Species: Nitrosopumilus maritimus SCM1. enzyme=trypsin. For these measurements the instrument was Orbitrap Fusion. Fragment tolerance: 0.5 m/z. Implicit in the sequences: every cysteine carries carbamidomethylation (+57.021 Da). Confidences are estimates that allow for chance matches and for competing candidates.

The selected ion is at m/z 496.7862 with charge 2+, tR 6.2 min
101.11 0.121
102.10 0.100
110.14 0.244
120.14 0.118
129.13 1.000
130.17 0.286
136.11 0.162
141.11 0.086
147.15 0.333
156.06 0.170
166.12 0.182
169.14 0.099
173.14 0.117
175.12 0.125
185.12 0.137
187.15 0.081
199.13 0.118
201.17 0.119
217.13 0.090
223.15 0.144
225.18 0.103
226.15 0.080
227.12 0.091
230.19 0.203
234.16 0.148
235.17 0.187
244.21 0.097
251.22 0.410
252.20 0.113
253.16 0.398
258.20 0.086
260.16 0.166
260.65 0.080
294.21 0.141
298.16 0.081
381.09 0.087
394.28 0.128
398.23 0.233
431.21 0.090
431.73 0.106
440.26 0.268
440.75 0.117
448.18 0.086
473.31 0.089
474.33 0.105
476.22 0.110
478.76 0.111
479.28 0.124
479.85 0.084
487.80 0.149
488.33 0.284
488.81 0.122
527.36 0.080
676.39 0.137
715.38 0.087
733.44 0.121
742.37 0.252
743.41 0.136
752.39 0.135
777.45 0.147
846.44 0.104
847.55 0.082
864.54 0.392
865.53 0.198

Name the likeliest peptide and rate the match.
1. KSTSLSEIK [0.99]

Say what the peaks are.
101.11  a1
129.13  y1-H2O
147.15  y1
199.13  b2-NH3
260.16  y2
476.22  y4
487.80  precursor-H2O²⁺
676.39  y6
715.38  b7-H2O
733.44  b7
777.45  y7
846.44  b8
864.54  y8
865.53  y8 isotope

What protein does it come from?
PfkB domain protein (Nmar_1745, A9A2W4), residues 246 to 254.